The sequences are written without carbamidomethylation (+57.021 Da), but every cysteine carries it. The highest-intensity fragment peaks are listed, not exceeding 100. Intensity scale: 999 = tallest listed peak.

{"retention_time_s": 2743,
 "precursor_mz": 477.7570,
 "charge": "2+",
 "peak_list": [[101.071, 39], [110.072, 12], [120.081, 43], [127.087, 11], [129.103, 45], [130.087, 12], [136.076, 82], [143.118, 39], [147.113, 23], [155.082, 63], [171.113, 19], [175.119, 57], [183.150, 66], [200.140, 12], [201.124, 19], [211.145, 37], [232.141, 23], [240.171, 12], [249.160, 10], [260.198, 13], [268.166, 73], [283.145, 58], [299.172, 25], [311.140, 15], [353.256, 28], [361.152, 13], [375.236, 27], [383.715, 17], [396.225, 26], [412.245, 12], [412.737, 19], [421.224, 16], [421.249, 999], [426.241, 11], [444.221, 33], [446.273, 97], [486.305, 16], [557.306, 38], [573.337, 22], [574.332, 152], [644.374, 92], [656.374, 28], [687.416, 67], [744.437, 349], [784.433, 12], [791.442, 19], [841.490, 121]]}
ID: YFASPTLR (prob. 0.90)
PTMs: none
Chemical formula: C45H67N11O12
Precursor mass error: +2.5 ppm
Intensity explained: 14%
Bonds covered: 5 of 7
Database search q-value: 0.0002
Stretches of unproven order: P5-L7
Ions assigned:
175.119,y1
486.305,y4
573.337,y5
644.374,y6
791.442,y7
396.225,y7++
311.140,b2
283.145,a2
120.081,imm. F
136.076,imm. Y
Probable co-eluting peptide: LPGLQATVR, charge 2, m/z 477.79; its peaks: b2 211.145, b3 268.166, y3 375.236, y4 446.273, y5 574.332, y6 687.416, y7 744.437, y8 841.490

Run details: The biological source of the sample is Cricetulus griseus. Conditions of this sample: strain: CHO-K1GS (non-antibody producing); material: cell pellet; medium: CD FortiCHO with 4 mM L-glutamine; treatment: cycloheximide before harvest; dose: 100 µg/ml for 5 min; time: 96 h (exponential phase). Protease used: trypsin. Tandem mass spectra were obtained on Orbitrap Eclipse by means of HCD fragmentation.